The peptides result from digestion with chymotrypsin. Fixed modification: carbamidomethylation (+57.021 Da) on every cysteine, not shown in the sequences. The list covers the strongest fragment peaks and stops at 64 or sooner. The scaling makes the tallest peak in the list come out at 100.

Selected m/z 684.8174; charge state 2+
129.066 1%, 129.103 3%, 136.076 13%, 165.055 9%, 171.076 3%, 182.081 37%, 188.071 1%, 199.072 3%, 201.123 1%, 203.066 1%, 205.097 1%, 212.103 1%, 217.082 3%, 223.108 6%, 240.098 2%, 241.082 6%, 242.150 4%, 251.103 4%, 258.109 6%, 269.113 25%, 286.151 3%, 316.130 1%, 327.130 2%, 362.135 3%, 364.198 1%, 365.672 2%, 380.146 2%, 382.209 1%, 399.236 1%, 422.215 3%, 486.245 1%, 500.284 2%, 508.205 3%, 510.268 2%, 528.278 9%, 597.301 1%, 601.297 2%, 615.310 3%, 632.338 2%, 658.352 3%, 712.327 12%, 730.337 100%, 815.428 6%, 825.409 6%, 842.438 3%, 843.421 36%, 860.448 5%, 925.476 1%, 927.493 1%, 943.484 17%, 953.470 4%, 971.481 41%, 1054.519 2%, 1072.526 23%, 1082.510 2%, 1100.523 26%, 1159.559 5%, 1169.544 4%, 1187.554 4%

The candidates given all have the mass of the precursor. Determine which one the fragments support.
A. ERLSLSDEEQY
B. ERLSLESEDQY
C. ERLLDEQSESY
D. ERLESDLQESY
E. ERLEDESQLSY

(D)
The counts of b and y ions that match are 4 for A, 5 for B, 8 for C, 14 for D and 7 for E.

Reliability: 0.99
Peak assignments:
* 136.076 = Y immonium
* 182.081 = y1
* 199.072 = internal-ES-H2O
* 203.066 = internal-SD
* 217.082 = internal-ES
* 240.098 = internal-QE-H2O
* 242.150 = internal-LQ
* 251.103 = y2-H2O
* 258.109 = internal-QE
* 269.113 = y2
* 286.151 = b2
* 365.672 = b6++
* 380.146 = y3-H2O
* 382.209 = b3-NH3
* 399.236 = b3
* 422.215 = b7++
* 486.245 = b8++
* 500.284 = a4
* 508.205 = y4-H2O
* 510.268 = b4-H2O
* 528.278 = b4
* 597.301 = b5-H2O
* 615.310 = b5
* 712.327 = b6-H2O
* 730.337 = b6
* 815.428 = a7
* 825.409 = b7-H2O
* 843.421 = b7
* 943.484 = a8
* 953.470 = b8-H2O
* 971.481 = b8
* 1072.526 = a9
* 1082.510 = b9-H2O
* 1100.523 = b9
* 1159.559 = a10
* 1169.544 = b10-H2O
* 1187.554 = b10